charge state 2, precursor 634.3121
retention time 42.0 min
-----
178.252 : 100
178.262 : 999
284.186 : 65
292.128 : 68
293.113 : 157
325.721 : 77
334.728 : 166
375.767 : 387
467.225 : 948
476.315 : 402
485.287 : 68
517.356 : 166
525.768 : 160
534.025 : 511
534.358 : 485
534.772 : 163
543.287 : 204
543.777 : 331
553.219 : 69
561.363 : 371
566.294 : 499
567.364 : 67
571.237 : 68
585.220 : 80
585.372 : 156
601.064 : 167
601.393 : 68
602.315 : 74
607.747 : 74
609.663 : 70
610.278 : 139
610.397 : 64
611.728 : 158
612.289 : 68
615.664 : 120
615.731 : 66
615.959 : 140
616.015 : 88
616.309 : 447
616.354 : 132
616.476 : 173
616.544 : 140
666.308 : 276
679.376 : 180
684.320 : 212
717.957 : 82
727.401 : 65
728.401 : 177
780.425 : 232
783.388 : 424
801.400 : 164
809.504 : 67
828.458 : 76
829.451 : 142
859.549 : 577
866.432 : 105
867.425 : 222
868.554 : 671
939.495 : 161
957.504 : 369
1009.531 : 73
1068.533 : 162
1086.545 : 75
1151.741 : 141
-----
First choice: EETQTLVREY
Est. probability: 99%
Lower-ranked matches: none close
Molecular formula: C54H86N14O21 | Theoretical neutral mass: 1266.6092 Da | Error: +0.4 ppm | Protein: Elongation factor 1-gamma (EEF1G, P26641) | Position in protein: 407-416 | Taxon: Homo sapiens
Annotated peaks: [(293.11, "y(2)-H2O"), (467.23, "y(3)"), (534.77, "b(9)-H2O^2"), (543.78, "b(9)^2"), (566.29, "y(4)"), (571.24, "b(5)-H2O"), (679.38, "y(5)"), (684.32, "b(6)-H2O"), (780.43, "y(6)"), (783.39, "b(7)-H2O"), (801.40, "b(7)"), (939.50, "b(8)-H2O"), (957.50, "b(8)"), (1009.53, "y(8)"), (1068.53, "b(9)-H2O"), (1086.55, "b(9)")]

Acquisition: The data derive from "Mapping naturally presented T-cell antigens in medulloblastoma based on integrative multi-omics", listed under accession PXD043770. Origin (species): Homo sapiens. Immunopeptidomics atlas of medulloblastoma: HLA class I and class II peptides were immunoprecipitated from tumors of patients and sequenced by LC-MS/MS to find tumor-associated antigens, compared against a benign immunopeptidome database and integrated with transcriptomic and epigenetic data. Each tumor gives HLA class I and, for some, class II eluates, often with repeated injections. Conditions of this sample: material: brain tumor tissue; clinical group: medulloblastoma; extract: HLA class I immunoprecipitation (W6/32). No digest: the peptides were measured without adding a protease. Mass spectrometer: Orbitrap Fusion Lumos. Fragmentation method: CID.